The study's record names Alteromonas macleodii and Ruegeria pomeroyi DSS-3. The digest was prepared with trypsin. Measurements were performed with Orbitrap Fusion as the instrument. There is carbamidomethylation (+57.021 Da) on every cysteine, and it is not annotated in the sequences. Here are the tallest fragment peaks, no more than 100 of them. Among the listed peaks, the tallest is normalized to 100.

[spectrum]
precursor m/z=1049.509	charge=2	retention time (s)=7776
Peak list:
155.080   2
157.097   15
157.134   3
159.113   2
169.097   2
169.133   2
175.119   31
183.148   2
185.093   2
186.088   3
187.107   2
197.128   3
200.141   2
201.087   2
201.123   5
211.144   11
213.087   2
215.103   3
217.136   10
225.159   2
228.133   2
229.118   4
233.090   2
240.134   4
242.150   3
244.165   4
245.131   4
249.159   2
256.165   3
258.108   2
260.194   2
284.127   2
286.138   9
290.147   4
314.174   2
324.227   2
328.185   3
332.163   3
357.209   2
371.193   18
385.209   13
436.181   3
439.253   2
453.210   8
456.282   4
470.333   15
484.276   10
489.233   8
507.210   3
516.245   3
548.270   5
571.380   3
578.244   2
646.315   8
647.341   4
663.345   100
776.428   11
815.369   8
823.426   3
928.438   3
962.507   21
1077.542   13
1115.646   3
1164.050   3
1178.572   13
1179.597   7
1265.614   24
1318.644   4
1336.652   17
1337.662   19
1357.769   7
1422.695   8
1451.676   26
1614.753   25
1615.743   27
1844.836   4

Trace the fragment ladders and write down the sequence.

Precursor at m/z 1049.509 and 2+, hence neutral mass 2097.003 Da.

y series, read from the C-terminus, beginning at water plus a proton (19.018):
y1 175.119: +156.101 = R
y2 290.147: +115.028 = D
y3 453.210: +163.063 = Y
y5 663.345: +210.135 = tentatively L/I + P, order unknown
y6 776.428: +113.083 = L/I
y7 962.507: +186.079 = W
y8 1077.542: +115.035 = D
y9 1178.572: +101.030 = T
y10 1265.614: +87.042 = S
y11 1336.652: +71.038 = A
y12 1451.676: +115.024 = D
y13 1614.753: +163.077 = Y
Remainder from the last y ion to MH+: 483.26 = a gap, not read here

The b ladder begins at 1.007 (a proton) and is read from the N-terminus:
b 157.097: +156.090 = tentatively R, or G + V, order unknown
b 256.165: +99.068 = V
b 371.193: +115.028 = D
b 484.276: +113.083 = L/I
b 647.341: +163.065 = Y

Sequence with mass gaps: <gap 156.090>VDLYDASTDWL<gap 210.135>YDR. I and L are not distinguished.

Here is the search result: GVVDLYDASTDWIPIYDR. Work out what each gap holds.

156.090: GV, 156.090 by calculation
210.135: PI, 210.137 by calculation
Its calculated mass is 2097.005 Da, and the precursor gives 2097.003.

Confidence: 0.99
Peak labels:
m/z 663.345: y5
m/z 175.119: y1
m/z 1615.743: y13 M+1
m/z 1451.676: y12
m/z 1614.753: y13
m/z 1265.614: y10
m/z 962.507: y7
m/z 1337.662: y11 M+1
m/z 371.193: b4
m/z 1336.652: y11
m/z 157.097: b2
m/z 1178.572: y9
m/z 1077.542: y8
m/z 211.144: int. IP
m/z 776.428: y6
m/z 484.276: b5
m/z 646.315: y5-NH3
m/z 489.233: int. PIYD
m/z 453.210: y3
m/z 201.123: int. DL-CO
m/z 290.147: y2
m/z 1318.644: y11-H2O
m/z 456.282: a5
m/z 229.118: int. DL
m/z 647.341: b6
m/z 215.103: int. VD
m/z 256.165: b3
m/z 328.185: int. VDL
m/z 436.181: y3-NH3
m/z 507.210: int. DLYD
m/z 516.245: int. TDWI
m/z 183.148: int. IP-CO
m/z 324.227: int. IPI
m/z 187.107: int. VD-CO